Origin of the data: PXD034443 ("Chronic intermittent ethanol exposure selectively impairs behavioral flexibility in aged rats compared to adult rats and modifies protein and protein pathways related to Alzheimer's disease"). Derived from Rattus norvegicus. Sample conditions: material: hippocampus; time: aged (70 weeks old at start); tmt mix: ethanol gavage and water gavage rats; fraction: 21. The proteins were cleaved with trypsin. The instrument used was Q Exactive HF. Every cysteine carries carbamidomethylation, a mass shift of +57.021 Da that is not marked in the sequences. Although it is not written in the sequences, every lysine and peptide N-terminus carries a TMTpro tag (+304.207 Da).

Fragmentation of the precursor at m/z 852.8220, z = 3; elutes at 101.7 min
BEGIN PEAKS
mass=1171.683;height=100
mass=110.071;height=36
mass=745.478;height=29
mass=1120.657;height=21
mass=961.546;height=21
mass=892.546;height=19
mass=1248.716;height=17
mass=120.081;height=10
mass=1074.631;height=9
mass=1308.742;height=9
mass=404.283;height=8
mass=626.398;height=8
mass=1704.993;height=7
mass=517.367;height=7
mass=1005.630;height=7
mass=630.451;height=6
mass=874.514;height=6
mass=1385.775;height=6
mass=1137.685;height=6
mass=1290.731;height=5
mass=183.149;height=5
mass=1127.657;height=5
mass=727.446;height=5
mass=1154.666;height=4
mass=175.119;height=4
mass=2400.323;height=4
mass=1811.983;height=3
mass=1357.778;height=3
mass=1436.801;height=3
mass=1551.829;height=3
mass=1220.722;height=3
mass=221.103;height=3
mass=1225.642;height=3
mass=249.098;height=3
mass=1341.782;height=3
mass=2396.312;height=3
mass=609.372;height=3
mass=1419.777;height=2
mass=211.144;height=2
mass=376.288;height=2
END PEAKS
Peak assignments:
* 110.071 = immonium H
* 120.081 = immonium F
* 175.119 = y1
* 183.149 = int. PI-CO
* 211.144 = int. PI
* 376.288 = a1
* 404.283 = b1
* 517.367 = b2
* 609.372 = y5-NH3
* 626.398 = y5
* 630.451 = b3
* 727.446 = y6
* 745.478 = b4
* 874.514 = y7
* 892.546 = b5
* 961.546 = y8
* 1005.630 = b6
* 1074.631 = y9
* 1120.657 = b7
* 1154.666 = y10-NH3
* 1171.683 = y10
* 1220.722 = a8
* 1248.716 = b8
* 1290.731 = y11-H2O
* 1308.742 = y11
* 1357.778 = a9
* 1385.775 = b9
* 1419.777 = y12-NH3
* 1436.801 = y12
* 1551.829 = y13
* 1811.983 = y15
Peptide candidates:
- VLLDFLDQHPISFTPLIQR [99%]
Formula: C114[13C]7H191N27[15N]2O31
Error: +0.2 ppm
Intensity explained: 91%
Cleavages seen: 15 of 18
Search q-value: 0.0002
Precursor neutral mass: 2555.444 Da